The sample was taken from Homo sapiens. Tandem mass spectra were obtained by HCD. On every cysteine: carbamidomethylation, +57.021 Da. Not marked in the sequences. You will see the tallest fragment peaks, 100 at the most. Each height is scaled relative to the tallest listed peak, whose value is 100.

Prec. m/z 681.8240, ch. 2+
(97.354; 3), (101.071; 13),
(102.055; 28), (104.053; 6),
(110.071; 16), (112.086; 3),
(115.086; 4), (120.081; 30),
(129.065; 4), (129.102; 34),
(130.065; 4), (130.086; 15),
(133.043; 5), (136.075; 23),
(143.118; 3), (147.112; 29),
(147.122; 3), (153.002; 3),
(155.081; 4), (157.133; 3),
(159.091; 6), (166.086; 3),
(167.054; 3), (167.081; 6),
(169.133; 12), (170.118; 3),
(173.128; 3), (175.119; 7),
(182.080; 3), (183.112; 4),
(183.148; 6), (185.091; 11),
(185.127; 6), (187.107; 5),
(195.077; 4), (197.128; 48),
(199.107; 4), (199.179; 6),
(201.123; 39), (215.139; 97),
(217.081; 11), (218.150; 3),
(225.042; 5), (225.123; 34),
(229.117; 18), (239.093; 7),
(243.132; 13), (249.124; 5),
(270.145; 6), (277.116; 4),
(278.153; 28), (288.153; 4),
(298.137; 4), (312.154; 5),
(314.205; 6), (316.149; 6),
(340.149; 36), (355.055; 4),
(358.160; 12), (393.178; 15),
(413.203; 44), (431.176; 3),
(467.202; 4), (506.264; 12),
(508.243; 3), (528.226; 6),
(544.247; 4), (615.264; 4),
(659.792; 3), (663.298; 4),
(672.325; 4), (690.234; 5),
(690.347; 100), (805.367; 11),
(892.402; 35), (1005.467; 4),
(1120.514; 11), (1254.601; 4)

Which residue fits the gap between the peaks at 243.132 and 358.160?
The observed gap, 115.028, agrees with the residue mass of aspartate (D), 115.027.

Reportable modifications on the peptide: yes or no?
No, none.

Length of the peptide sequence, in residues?
The peptide has 12 residues.

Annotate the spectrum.
y(1) +K (147.112), y(2) +M (278.153), y(3) +D (393.178), y(4) +L (506.264), y(6) +PS (690.347), y(7) +D (805.367), y(8) +S (892.402), y(10) +DL (1120.514), b(2) +EL (243.132), b(3) +D (358.160), y(1)-18 (129.102), y(1)-17 (130.086), b(2)-18 (225.123), b(3)-18 (340.149), a(1) (102.055), a(2) (215.139), int PS-18 (167.081), int LS-28 (173.128), int LS-18 (183.112), int PS (185.091), int LS (201.123), int LD (229.117), int DLS-18 (298.137), int DLS (316.149), int LSDP (413.203), int DLSD (431.176), Imm-M (104.053)

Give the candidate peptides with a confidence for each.
ELDLSDPSLDMK, 0.99